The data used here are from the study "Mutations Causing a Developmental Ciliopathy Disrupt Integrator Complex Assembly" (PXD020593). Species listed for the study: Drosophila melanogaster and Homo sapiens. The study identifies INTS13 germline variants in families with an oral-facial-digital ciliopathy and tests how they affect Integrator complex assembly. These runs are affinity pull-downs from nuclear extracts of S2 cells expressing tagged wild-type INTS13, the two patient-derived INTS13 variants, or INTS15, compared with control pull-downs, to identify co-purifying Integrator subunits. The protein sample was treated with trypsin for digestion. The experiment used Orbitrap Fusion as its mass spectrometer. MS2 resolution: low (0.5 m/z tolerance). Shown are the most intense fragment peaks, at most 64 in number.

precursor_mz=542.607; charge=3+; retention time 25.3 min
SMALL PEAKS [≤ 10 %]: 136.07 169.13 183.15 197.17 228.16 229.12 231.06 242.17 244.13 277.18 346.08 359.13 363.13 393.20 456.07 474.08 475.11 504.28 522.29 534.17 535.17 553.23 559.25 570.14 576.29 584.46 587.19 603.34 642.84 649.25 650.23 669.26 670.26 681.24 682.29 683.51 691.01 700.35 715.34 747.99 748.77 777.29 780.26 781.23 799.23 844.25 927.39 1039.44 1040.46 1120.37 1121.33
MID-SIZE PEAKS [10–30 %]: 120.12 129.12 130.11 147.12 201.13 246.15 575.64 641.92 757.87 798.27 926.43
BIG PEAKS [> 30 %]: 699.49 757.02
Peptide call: IDDDQLKEFEFVK
Estimated probability: 0.99
Theoretical neutral mass: 1624.7985 Da
Cleavages seen: 12 of 12
Protein: ATP-dependent DNA helicase 2 subunit 1 (Irbp, Q23976)
Neutral mass: 1624.799 Da
Labelled peaks:
- 120.12: immonium F
- 129.12: y1-H2O
- 147.12: y1
- 197.17: y3^2
- 201.13: a2
- 228.16: y2-H2O
- 229.12: b2
- 246.15: y2
- 393.20: y3
- 504.28: y4-H2O
- 522.29: y4
- 570.14: b5-NH3
- 584.46: y9^2
- 587.19: b5
- 641.92: y10^2
- 669.26: y5
- 670.26: y5+i
- 699.49: y11^2
- 757.02: y12^2
- 798.27: y6
- 799.23: y6+i
- 926.43: y7
- 927.39: y7+i
- 1039.44: y8
- 1040.46: y8+i